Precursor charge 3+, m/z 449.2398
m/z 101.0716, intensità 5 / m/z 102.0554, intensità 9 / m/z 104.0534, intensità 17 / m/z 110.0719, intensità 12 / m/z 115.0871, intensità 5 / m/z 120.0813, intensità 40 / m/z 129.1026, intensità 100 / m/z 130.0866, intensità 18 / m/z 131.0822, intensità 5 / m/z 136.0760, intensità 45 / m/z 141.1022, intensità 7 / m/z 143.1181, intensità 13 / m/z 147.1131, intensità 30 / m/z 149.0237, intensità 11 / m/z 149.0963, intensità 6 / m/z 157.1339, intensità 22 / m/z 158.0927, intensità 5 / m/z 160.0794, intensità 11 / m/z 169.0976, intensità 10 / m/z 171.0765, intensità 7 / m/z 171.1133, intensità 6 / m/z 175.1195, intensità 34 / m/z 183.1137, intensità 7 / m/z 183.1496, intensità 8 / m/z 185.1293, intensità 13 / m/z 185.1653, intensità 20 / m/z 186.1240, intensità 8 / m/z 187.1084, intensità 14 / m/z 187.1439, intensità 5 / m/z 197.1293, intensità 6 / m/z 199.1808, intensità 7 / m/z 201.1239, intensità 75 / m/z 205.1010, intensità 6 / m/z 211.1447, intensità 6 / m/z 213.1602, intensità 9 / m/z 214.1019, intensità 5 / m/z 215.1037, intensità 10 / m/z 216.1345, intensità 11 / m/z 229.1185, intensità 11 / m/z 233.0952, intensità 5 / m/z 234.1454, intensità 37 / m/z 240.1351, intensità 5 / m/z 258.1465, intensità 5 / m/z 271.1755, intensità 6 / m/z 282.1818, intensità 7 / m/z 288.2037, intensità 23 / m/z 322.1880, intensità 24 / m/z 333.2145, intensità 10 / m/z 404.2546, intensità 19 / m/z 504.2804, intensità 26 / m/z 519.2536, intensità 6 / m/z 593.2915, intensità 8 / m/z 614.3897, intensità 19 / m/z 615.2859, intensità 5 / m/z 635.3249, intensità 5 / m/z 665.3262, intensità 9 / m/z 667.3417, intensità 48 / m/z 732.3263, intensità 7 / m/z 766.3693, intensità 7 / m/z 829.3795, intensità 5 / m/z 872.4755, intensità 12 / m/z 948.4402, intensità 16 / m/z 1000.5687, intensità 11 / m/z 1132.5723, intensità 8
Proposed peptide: VDMKEEPLAVSK [99%]
Molecular formula: C58H100N14O20S; Calculated monoisotopic mass: 1344.6959 Da; Mass error: +1.2 ppm; Bonds covered: 9 of 11
Peak assignments: {"y1-H2O": 129.1026, "y2": 234.1454, "y1": 147.1131, "y6": 614.3897, "y4": 404.2546, "y1-NH3": 130.0866, "immonium M": 104.0534, "a2": 187.1084, "y8": 872.4755, "y2-H2O": 216.1345, "y9": 1000.5687, "b2": 215.1037, "y3": 333.2145, "immonium E": 102.0554, "PLA internal": 282.1818, "b6": 732.3263, "AVS internal": 258.1465, "AVS-H2O internal": 240.1351, "b7": 829.3795}

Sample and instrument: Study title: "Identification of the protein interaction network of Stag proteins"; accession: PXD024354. The sample was taken from Homo sapiens. Sample conditions: strain: HCT116 RAD21-mAID-mClover OsTIR1; material: chromatin-bound protein immunoprecipitate. The digestion used trypsin. Measured on Q Exactive. Multiply charged fragments may be listed at their singly charged m/z, since the data were charge-deconvoluted.